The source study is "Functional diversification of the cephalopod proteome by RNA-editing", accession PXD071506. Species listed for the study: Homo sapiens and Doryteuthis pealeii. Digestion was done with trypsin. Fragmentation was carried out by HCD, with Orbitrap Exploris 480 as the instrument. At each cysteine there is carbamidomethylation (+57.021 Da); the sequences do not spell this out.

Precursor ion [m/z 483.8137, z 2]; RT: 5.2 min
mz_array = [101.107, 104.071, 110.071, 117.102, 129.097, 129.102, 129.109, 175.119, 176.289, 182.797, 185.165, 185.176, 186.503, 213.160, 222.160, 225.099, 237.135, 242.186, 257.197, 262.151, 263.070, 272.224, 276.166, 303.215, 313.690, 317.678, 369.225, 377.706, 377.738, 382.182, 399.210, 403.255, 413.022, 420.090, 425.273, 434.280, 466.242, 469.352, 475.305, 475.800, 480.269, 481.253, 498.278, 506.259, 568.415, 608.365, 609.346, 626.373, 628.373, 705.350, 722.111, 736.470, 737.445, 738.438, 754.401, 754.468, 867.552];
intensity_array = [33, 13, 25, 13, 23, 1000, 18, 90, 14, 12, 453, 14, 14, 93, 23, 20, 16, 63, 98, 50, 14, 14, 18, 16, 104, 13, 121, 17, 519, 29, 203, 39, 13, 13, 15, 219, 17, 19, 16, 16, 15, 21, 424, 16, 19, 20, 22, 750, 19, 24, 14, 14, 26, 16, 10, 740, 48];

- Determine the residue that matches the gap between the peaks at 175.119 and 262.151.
  For a gap of 87.032, the match is serine (S), with residue mass 87.032.

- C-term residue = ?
  Arginine, R.

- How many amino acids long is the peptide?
  8 amino acid residues.

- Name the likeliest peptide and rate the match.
  VIKKVHSR
Probability correct: 0.99
Runners-up: -

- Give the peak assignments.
  101.107 immonium K | 110.071 immonium H | 175.119 y_1 | 185.165 a_2 | 213.160 b_2 | 225.099 internal HS | 237.135 internal VH | 242.186 internal IK | 257.197 internal KK | 262.151 y_2 | 313.690 y_5^2 | 369.225 y_6-NH3^2 | 377.738 y_6^2 | 382.182 y_3-NH3 | 399.210 y_3 | 425.273 y_7-H2O^2 | 434.280 y_7^2 | 469.352 b_4 | 475.305 prec-NH3^2 | 480.269 y_4-H2O | 481.253 y_4-NH3 | 498.278 y_4 | 568.415 b_5 | 608.365 y_5-H2O | 609.346 y_5-NH3 | 626.373 y_5 | 737.445 y_6-NH3 | 754.468 y_6 | 867.552 y_7